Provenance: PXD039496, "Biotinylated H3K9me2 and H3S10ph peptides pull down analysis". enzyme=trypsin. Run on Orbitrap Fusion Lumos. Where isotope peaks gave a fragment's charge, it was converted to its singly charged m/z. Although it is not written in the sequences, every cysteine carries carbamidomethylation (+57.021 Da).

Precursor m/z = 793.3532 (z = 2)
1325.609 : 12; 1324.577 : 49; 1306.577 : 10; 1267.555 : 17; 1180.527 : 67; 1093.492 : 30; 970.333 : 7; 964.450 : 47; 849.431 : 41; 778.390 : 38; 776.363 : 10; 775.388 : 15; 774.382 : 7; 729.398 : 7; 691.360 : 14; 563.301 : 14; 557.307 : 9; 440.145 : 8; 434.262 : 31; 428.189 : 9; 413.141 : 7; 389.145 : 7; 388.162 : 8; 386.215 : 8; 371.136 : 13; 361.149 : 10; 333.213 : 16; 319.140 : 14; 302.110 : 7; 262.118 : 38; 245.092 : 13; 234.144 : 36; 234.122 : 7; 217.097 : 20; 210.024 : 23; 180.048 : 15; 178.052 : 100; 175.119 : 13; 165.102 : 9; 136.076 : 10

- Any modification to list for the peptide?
  None.

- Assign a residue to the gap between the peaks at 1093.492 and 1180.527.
  Taking the difference yields 87.035, in agreement with serine (S), residue mass 87.032.

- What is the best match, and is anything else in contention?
  * FNGSSEDASQETVSK [confident]

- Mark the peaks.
  234.14 y2 +SK, 333.21 y3 +V, 434.26 y4 +T, 563.30 y5 +E, 691.36 y6 +Q, 778.39 y7 +S, 849.43 y8 +A, 964.45 y9 +D, 1093.49 y10 +E, 1180.53 y11 +S, 1267.56 y12 +S, 1324.58 y13 +G, 262.12 b2 +FN, 319.14 b3 +G, 1306.58 y13-H2O, 245.09 b2-NH3, 302.11 b3-NH3, 388.16 b4-H2O, 389.15 b4-NH3, 234.12 a2

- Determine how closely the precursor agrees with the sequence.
  m/z (calc) = 793.3525; error = +0.9 ppm.

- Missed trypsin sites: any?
  There are none.

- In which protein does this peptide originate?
  DNA replication licensing factor MCM6 (Mcm6, P97311), residues 696 to 710.